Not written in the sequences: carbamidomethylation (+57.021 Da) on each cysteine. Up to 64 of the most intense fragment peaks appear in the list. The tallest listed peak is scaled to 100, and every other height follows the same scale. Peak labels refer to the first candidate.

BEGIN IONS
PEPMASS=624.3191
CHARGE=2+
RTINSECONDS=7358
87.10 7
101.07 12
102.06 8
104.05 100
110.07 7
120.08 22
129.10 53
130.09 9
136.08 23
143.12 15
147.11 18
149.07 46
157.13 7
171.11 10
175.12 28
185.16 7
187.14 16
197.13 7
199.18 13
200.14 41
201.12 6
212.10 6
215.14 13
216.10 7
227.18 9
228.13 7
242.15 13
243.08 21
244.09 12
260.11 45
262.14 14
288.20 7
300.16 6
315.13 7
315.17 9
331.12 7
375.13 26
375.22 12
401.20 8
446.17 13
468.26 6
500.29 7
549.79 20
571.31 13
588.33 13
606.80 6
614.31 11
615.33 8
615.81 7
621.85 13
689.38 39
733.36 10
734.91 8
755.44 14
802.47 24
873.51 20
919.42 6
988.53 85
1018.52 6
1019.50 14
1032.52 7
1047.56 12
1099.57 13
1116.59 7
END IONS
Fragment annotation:
  101.07 imm. Q
  104.05 imm. M
  129.10 y(1)-H2O
  130.09 y(1)-NH3
  147.11 y(1)
  187.14 int IT-CO
  197.13 int IT-H2O
  215.14 int IT
  216.10 int TN
  243.08 b(2)-NH3
  244.09 int QD
  260.11 b(2)
  262.14 y(2)
  300.16 int DAI
  315.13 int QDA
  315.17 int TNV
  375.13 b(3)
  375.22 y(3)
  401.20 int DAIT
  446.17 b(4)
  549.79 y(10)-H2O++
  571.31 y(5)-NH3
  588.33 y(5)
  615.81 precursor-NH3++
  689.38 y(6)
  802.47 y(7)
  873.51 y(8)
  988.53 y(9)
  1099.57 y(10)-NH3
  1116.59 y(10)
Candidates, best first:
1. MQDAITNVIN(+0.98)K [very high]
Modified residues: deamidation on N10 | Calculated monoisotopic mass: 1246.6227 Da | Error: +0.7 ppm | Bond coverage: 9 of 10 | Order not shown by the fragments: N7-V8

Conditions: Sample conditions: organism: Synechococcus; treatment: uninfected. Digested with trypsin. Fragmentation was carried out by HCD, with Q Exactive as the instrument.